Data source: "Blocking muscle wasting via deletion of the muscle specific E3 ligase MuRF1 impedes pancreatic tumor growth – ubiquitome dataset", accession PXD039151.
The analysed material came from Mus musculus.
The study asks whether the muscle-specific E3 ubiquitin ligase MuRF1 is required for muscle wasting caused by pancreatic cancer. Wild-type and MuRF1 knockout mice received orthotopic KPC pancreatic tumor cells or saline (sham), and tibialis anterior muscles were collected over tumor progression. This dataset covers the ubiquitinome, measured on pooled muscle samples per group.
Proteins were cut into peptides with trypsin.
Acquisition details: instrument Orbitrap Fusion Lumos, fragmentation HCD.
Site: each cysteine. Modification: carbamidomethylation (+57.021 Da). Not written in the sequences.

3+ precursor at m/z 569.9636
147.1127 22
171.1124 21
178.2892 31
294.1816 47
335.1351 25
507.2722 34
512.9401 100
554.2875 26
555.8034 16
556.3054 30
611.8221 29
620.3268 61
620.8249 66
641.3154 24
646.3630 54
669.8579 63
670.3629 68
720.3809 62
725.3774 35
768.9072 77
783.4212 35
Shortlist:
1. GNPTVEVDLHTAK(+114.04)GR | 0.99
Modifications: a diglycine remnant of ubiquitin on K13; Chemical formula: C71H118N24O25; Error: -0.6 ppm; Share of listed intensity explained: 68%; Backbone bonds with an ion: 7 of 14; From protein: Beta-enolase (Eno3, P21550); Residues: 16-30; Protein's organism: Mus musculus; Measured neutral mass: 1706.869 Da; Residues the ladder does not order: G1-N2, V7-L9, T11-R15
Marked peaks:
m/z 512.9401: y13^3
m/z 555.8034: y9^2
m/z 620.3268: y10^2
m/z 620.8249: y10^2 isotope
m/z 641.3154: PTVEVD internal
m/z 646.3630: y5
m/z 669.8579: y11^2
m/z 670.3629: y11^2 isotope
m/z 720.3809: y12^2
m/z 768.9072: y13^2
m/z 783.4212: y6